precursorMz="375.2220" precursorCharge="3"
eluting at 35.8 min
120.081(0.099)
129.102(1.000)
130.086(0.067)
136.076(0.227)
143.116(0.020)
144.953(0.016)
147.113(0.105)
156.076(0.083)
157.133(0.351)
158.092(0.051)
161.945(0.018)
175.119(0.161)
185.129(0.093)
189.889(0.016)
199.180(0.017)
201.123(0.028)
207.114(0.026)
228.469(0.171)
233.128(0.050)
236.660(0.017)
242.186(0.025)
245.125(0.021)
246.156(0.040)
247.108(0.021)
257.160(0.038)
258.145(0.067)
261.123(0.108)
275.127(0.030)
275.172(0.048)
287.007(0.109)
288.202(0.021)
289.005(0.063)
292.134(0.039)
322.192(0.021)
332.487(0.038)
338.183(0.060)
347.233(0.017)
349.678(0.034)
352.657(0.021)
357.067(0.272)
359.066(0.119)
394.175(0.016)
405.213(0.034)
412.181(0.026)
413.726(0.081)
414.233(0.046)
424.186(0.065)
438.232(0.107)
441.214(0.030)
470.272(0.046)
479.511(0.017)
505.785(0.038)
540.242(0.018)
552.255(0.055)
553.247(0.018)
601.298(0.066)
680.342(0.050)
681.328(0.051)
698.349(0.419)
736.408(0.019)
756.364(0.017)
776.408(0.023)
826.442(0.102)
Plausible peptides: {"LAIKPYYQK": "99%"}
Modified residues: none; Chemical formula: C55H86N12O13; Mass error: +0.4 ppm; Intensity explained: 59%; Bond coverage: 8 of 8; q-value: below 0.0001; From protein: Splicing factor, arginine/serine-rich 19 (SCAF1, Q9H7N4); Position in protein: 1223-1231; Taxon: Homo sapiens; Order not shown by the fragments: none
What each peak is: {"129.102": "y1-H2O+", "130.086": "y1-NH3+", "136.076": "immonium Y", "147.113": "y1+", "157.133": "a2+", "185.129": "b2+", "257.160": "y2-H2O+", "258.145": "y2-NH3+", "275.172": "y2+", "349.678": "y5++", "405.213": "y6-NH3++", "413.726": "y6++", "424.186": "internal PYY", "438.232": "y3+", "470.272": "y7++", "505.785": "y8++", "601.298": "y4+", "681.328": "y5-NH3+", "698.349": "y5+", "826.442": "y6+"}

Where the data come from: The specimen is from Homo sapiens. Sample conditions: strain: HEK-293T; material: nuclear extract; extract: mNeonGreen-Trap immunoprecipitation. Proteins were proteolysed with trypsin. Fragment spectra were generated by HCD and measured on Orbitrap Exploris 480.